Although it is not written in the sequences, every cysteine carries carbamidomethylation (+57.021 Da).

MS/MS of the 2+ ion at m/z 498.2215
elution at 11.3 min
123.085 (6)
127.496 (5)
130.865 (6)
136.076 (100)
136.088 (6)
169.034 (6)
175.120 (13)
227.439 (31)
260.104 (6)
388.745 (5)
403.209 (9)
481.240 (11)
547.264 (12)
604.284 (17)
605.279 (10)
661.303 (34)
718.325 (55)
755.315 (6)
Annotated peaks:
* 175.12 = y1+
* 403.21 = y5+
* 547.26 = y7+
* 604.28 = y8+
* 661.30 = y9+
* 718.33 = y10+
* 260.10 = b3-H2O+
* 136.08 = immonium Y
Suggested sequence: GGYGGGGSGGGGR 99%
Modifications: none | Molecular formula: C38H58N16O16 | Share of listed intensity explained: 73% | Bond coverage: 6 of 12 | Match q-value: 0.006 | From protein: RNA-binding protein FUS (FUS, P35637) | Protein's organism: Homo sapiens | Residues whose order the peaks leave open: G1-Y3, G7-S8

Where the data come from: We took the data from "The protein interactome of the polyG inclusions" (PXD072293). Species sampled: Homo sapiens. The sample: strain: HEK293T; material: cells; genotype: nuclear polyG-EGFP overexpression; treatment: transfection with polyG-EGFP plasmid; time: 48 hours post transfection; extract: purified sarcosyl-insoluble inclusion fraction. Digestion of the proteins employed trypsin. Mass spectrometer timsTOF Pro, fragmentation HCD.